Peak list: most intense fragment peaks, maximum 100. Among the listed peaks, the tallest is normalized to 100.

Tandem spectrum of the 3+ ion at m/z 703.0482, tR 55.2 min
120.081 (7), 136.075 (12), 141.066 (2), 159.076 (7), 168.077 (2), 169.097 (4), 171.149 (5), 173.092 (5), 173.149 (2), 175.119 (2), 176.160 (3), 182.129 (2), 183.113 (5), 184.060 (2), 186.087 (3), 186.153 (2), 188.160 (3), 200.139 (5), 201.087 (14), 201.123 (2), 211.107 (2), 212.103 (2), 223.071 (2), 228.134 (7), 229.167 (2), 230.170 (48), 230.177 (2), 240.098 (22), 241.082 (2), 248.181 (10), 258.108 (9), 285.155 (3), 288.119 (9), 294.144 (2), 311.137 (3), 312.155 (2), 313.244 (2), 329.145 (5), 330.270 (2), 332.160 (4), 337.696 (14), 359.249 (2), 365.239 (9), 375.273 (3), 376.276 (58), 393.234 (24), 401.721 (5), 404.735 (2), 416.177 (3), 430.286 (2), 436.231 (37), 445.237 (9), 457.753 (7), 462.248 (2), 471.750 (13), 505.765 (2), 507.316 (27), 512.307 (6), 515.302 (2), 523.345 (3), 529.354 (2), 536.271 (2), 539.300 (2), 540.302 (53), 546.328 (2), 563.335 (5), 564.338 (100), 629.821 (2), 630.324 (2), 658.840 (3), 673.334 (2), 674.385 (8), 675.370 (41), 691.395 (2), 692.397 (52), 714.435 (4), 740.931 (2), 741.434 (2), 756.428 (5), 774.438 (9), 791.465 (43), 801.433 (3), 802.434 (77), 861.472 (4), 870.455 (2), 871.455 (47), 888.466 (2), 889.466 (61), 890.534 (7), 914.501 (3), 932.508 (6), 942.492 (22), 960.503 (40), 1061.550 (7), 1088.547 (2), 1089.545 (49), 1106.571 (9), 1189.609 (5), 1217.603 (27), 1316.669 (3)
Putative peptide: (tmt)-YFYVSAEQVVQGMK(tmt)
Certainty: 0.99
Mods: a TMT 6/10/11-plex tag on the N-terminus and a TMT 6/10/11-plex tag on K14
Formula: C92[13C]8H153N19[15N]2O26S
Calculated monoisotopic mass: 2106.1225 Da
Intensity explained: 81%
Source protein: Thioredoxin domain-containing protein 12 (Txndc12, Q498E0)
Position in protein: 137-150
Observed mass: 2106.123 Da
Order not fixed by the main ion series: Y3-V4
Assigned peaks: 120.081 [F immonium] | 136.075 [Y immonium] | 141.066 [int SA-H2O] | 159.076 [int SA] | 173.092 [int AE-CO] | 186.087 [int QG] | 200.139 [int QV-CO] | 201.087 [int AE] | 228.134 [int QV] | 230.170 [cleaved tag] | 240.098 [int EQ-H2O] | 258.108 [int EQ] | 285.155 [int VQG] | 288.119 [int SAE] | 311.137 [int FY] | 329.145 [int AEQ] | 359.249 [y1-NH3] | 365.239 [a1] | 376.276 [y1] | 393.234 [b1] | 416.177 [int SAEQ] | 507.316 [y2] | 512.307 [a2] | 540.302 [b2] | 546.328 [y3-H2O] | 564.338 [y3] | 674.385 [y4-H2O] | 675.370 [a3] | 692.397 [y4] | 774.438 [y5-NH3] | 791.465 [y5] | 802.434 [b4] | 861.472 [a5] | 871.455 [b5-H2O] | 889.466 [b5] | 890.534 [y6] | 932.508 [a6] | 942.492 [b6-H2O] | 960.503 [b6] | 1061.550 [a7] | 1089.545 [b7] | 1189.609 [a8] | 1217.603 [b8] | 1316.669 [b9]

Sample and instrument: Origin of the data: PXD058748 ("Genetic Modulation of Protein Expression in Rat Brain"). Organism: Rattus norvegicus. Experimental condition: material: whole brain. The peptides result from digestion with trypsin. The fragmentation method was HCD, and the measurements were made on Orbitrap Fusion.